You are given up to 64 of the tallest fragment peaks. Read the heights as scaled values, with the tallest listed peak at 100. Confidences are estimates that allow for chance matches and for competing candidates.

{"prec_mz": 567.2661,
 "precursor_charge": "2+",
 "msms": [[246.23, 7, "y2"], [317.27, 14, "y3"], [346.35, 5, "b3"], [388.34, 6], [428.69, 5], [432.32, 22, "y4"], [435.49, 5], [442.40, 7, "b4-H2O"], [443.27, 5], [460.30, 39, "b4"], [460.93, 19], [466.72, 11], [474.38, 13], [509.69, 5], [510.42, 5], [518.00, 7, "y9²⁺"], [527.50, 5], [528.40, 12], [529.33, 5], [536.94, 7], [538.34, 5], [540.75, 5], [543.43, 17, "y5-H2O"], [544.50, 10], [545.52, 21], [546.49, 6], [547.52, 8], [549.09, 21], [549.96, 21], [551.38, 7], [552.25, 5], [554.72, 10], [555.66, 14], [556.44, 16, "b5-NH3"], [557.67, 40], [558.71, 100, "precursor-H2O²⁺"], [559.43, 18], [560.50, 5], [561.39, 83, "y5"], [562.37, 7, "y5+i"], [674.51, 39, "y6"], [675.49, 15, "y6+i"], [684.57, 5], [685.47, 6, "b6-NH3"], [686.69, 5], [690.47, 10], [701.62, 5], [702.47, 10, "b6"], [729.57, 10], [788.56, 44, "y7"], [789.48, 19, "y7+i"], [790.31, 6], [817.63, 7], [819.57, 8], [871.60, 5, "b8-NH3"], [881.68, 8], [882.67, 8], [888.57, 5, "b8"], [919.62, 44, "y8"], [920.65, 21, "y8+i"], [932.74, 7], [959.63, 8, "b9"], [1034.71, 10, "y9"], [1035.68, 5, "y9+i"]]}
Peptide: VDMNIEDAAR
ID confidence: 0.99
Mods: none
Precursor error: -0.6 ppm
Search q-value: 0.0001
Precursor neutral mass: 1132.518 Da
Residues whose order the peaks leave open: none

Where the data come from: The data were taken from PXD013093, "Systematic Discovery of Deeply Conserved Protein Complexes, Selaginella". The sample was sourced from Selaginella moellendorffii. Sample details: run type: fraction series; material: green tissue; extract: native protein extract, size exclusion chromatography; fraction: SEC fraction 26. The protein sample was treated with trypsin for digestion. What were the spectra measured on? Orbitrap Fusion Lumos. MS2 resolution: low (0.5 m/z tolerance).